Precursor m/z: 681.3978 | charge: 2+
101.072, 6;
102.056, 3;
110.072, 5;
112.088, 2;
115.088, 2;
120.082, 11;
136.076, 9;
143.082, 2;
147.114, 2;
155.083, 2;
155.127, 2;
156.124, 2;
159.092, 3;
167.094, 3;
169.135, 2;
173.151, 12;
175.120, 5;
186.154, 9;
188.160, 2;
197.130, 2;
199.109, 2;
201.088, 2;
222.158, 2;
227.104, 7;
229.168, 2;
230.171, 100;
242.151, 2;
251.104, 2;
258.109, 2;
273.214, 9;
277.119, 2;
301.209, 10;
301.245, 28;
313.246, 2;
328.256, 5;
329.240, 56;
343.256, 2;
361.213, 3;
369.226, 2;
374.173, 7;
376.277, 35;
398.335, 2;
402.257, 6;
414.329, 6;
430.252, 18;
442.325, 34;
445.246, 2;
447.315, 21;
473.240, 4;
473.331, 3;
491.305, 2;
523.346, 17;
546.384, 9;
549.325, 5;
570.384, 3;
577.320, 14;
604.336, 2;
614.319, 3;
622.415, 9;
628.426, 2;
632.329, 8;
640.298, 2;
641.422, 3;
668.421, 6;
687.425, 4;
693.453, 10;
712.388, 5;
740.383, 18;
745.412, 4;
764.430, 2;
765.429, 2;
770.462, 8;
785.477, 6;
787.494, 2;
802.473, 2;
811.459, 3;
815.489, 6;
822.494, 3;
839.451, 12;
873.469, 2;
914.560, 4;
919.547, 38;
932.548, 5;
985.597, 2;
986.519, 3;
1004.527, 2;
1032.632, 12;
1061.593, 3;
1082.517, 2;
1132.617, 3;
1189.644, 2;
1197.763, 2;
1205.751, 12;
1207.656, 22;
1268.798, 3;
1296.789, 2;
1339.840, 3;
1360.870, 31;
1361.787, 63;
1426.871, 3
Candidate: (+229.16)-AEFYVFK(+229.16)
Confidence: 0.99
PTMs: a TMT 6/10/11-plex tag on the N-terminus and a TMT 6/10/11-plex tag on K7; Precursor mass error: +1.0 ppm; Intensity explained: 43%; Bond coverage: 6 of 6; Order taken from the database: none
Marked peaks: 230.171 tag ion; 1361.787 precursor; 376.277 y1; 740.383 b4; 430.252 b2; 523.346 y2; 577.320 b3; 839.451 b5; 120.082 immonium F; 301.209 b1; 136.076 immonium Y; 273.214 a1; 622.415 y3; 785.477 y4; 402.257 a2; 549.325 a3; 932.548 y5; 712.388 a4; 1061.593 y6; 986.519 b6; 811.459 a5; 102.056 immonium E

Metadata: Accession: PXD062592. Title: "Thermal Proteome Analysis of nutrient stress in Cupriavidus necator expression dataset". Biological source: Cupriavidus necator H16. Conditions of this sample: strain: H16; material: cells. Digestion of the proteins employed trypsin. Spectra from Q Exactive. The peak lists were processed by MaxQuant, which moves fragments of known charge to their 1+ m/z.